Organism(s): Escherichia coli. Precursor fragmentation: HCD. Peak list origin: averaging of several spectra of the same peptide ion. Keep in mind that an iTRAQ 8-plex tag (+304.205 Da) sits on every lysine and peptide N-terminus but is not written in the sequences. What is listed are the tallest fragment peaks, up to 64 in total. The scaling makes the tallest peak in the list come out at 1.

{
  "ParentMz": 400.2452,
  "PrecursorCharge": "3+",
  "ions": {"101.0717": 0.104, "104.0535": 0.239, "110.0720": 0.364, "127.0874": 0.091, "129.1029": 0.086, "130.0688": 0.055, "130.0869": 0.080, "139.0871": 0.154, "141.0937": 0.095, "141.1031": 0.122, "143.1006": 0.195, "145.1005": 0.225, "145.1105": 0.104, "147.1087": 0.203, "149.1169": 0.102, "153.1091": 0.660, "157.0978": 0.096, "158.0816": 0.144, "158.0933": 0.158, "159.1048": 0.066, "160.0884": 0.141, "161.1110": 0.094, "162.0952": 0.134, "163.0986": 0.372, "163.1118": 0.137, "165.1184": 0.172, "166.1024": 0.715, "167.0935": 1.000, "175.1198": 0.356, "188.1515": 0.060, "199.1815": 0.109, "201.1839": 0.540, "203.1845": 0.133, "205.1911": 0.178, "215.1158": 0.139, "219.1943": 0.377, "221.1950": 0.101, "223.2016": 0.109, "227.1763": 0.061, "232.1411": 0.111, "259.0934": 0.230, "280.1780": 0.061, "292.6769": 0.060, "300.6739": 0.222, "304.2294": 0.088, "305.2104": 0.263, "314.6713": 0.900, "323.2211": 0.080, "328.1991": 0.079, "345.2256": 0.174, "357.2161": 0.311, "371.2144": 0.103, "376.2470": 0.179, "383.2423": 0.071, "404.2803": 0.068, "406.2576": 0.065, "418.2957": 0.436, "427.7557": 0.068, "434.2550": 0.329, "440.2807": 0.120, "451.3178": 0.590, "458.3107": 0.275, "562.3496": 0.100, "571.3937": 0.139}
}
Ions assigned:
175.1198  y1
232.1411  y2
345.2256  y3
458.3107  y4
571.3937  y5
383.2423  y7 2+
434.2550  b1
314.6713  b3 2+
371.2144  b4 2+
427.7557  b5 2+
158.0933  y1-NH3
215.1158  y2-NH3
328.1991  y3-NH3
406.2576  a1
110.0720  Imm-H
305.2104  intact tag
Best match: EHGIILGR
ID confidence: firm, 99%
Modifications: only the fixed ones
Chemical formula: C46[13C]7H91N16[15N]O14
Calculated monoisotopic mass: 1197.7137 Da
Cleavages seen: 6 of 7